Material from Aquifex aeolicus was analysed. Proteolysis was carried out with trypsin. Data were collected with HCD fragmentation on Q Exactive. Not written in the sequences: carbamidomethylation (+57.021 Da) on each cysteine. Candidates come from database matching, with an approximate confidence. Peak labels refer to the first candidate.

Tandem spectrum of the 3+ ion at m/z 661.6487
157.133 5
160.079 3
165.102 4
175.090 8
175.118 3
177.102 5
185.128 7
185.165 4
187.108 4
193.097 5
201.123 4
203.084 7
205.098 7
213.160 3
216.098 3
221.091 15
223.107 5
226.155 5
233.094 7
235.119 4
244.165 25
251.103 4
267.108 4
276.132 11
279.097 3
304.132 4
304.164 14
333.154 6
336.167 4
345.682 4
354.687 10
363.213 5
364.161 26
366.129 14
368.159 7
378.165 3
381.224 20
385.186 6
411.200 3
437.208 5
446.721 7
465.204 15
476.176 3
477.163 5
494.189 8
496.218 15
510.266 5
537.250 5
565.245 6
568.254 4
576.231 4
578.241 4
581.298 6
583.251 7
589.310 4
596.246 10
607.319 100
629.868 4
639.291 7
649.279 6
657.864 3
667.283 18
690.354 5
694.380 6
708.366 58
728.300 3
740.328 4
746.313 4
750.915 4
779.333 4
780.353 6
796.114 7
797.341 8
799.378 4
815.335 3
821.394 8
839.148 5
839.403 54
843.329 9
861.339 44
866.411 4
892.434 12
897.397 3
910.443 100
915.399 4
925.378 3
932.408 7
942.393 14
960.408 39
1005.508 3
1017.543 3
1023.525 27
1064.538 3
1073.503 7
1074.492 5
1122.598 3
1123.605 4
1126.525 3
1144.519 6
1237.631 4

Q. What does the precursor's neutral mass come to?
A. (m/z − 1.00728) × 3 = 1981.924 Da.

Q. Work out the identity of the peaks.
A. y2 at 244.165, y3 at 381.224, y4 at 510.266, y5 at 607.319, y5++ at 304.164, y6 at 708.366, y6++ at 354.687, y7 at 839.403, y8 at 910.443, y9 at 1023.525, y10 at 1122.598, y11 at 1237.631, b2 at 221.091, b3 at 368.159, b4 at 496.218, b5 at 583.251, b6 at 746.313, b7 at 861.339, b8 at 960.408, b10 at 1144.519, y2-H2O at 226.155, y3-H2O at 363.213, y5-H2O at 589.310, y6-H2O at 690.354, y6-H2O++ at 345.682, y7-H2O at 821.394, y7-H2O++ at 411.200, y8-H2O at 892.434, y8-H2O++ at 446.721, y9-H2O at 1005.508, y14-H2O++ at 799.378, b6-H2O at 728.300, b7-H2O at 843.329, b8-H2O at 942.393, b10-H2O at 1126.525, a2 at 193.097, a8 at 932.408, internal IA-CO at 157.133, internal AM-CO at 175.090, internal GF-CO at 177.102, internal IA at 185.128, internal VI-CO at 185.165, internal AM at 203.084, internal GF at 205.098, internal VI at 213.160, internal QS at 216.098, internal SY-CO at 223.107, internal MT at 233.094, internal HP at 235.119, internal SY at 251.103, internal EH at 267.108, internal FQ at 276.132, internal YD at 279.097, internal AMT at 304.132, internal GFQ at 333.154, internal PEH at 364.161, internal SYD at 366.129, internal YDV at 378.165, internal QSYD at 494.189, y10 isotope at 1123.605

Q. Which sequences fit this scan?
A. YGFQSYDVIAMTPEHPK (confidence 99%)

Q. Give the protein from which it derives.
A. Acireductone dioxygenase (mtnD, O67785), residues 67 to 83.